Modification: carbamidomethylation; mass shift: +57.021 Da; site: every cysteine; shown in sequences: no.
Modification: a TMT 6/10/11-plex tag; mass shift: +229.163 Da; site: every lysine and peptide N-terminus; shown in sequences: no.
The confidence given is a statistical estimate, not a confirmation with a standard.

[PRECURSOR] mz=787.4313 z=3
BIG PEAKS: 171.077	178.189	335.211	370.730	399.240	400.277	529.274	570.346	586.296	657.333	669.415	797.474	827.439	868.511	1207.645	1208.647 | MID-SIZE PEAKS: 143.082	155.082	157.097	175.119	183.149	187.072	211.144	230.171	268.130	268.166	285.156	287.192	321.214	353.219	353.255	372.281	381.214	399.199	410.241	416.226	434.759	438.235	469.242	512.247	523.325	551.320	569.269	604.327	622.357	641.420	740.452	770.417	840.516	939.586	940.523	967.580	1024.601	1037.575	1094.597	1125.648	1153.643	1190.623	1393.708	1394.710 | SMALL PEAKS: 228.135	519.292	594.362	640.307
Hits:
#1 GLP(+15.99)GVAGAVGEP(+15.99)GPLGIAGP(+15.99)P(+15.99)GAR (fair)
Peak labels: 1208.647: y13 iso1; 1207.645: y13; 868.511: b8; 669.415: b5; 657.333: y7; 797.474: b7; 570.346: b4; 827.439: y9; 400.277: b2; 586.296: y6; 529.274: y5; 171.077: internal P(+15.99)G; 740.452: b6; 438.235: internal P(+15.99)GPLG; 641.420: a5; 1394.710: y15 iso1; 1153.643: b11; 372.281: a2; 840.516: a8; 1393.708: y15; 183.149: internal PL-CO; 967.580: b9; 268.130: internal P(+15.99)GP; 175.119: y1; 287.192: b1; 469.242: internal P(+15.99)GVAGA; 512.247: y5-NH3; 268.166: internal GPL; 770.417: y8; 1037.575: y11; 1024.601: b10; 381.214: internal P(+15.99)GPL; 1094.597: y12; 1125.648: a11; 230.171: cleaved tag; 211.144: internal PL; 551.320: internal P(+15.99)GPLGI; 155.082: internal GP; 569.269: y6-NH3; 187.072: internal GE; 940.523: y10; 143.082: internal P(+15.99)G-CO; 1190.623: y13-NH3; 604.327: y13^2; 157.097: internal GV; 285.156: internal GVAG; 399.199: y4-NH3; 416.226: y4; 939.586: a9; 228.135: internal GVA; 640.307: y7-NH3; 519.292: y11^2

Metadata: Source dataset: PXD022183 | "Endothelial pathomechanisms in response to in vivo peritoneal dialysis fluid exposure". Species of origin: Homo sapiens. Digestion protease: trypsin. Fragment spectra were generated by HCD and measured on Q Exactive.